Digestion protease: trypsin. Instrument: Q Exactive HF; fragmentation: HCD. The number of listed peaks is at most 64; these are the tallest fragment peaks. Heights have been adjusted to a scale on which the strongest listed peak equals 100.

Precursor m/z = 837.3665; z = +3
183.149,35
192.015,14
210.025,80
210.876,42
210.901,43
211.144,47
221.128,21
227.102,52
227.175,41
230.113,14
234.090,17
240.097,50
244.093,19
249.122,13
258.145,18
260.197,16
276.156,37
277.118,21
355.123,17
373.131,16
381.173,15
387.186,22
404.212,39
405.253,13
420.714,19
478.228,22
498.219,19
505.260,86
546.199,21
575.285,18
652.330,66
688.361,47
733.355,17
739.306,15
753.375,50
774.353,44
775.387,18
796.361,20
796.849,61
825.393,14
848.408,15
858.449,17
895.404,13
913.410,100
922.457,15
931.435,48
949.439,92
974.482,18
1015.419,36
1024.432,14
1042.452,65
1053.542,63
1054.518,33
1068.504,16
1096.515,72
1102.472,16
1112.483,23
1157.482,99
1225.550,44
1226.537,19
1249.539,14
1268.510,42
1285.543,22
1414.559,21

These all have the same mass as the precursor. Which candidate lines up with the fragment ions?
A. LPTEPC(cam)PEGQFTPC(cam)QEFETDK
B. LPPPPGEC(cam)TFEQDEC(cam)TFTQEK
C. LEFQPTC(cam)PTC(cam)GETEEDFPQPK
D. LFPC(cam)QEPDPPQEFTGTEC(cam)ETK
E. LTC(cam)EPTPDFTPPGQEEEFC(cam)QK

Answer: B

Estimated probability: 98%
Fragment matches:
913.41 y(7)
1157.48 y(9)
949.44 b(9)
505.26 y(4)
1096.52 b(10)
652.33 y(5)
1042.45 y(8)
753.38 y(6)
931.44 b(9)-H2O
211.14 b(2)
688.36 b(7)
1225.55 b(11)
1268.51 y(10)-NH3
404.21 y(3)
276.16 y(2)
183.15 a(2)
1285.54 y(10)
387.19 y(3)-NH3
478.23 int TFTQ
277.12 int FE
1414.56 y(11)
221.13 int TF-CO
244.09 int QD
258.15 y(2)-H2O
575.29 int PPPPGE
848.41 b(8)
1024.43 y(8)-H2O
230.11 int TQ
405.25 b(4)
249.12 int TF
895.40 y(7)-H2O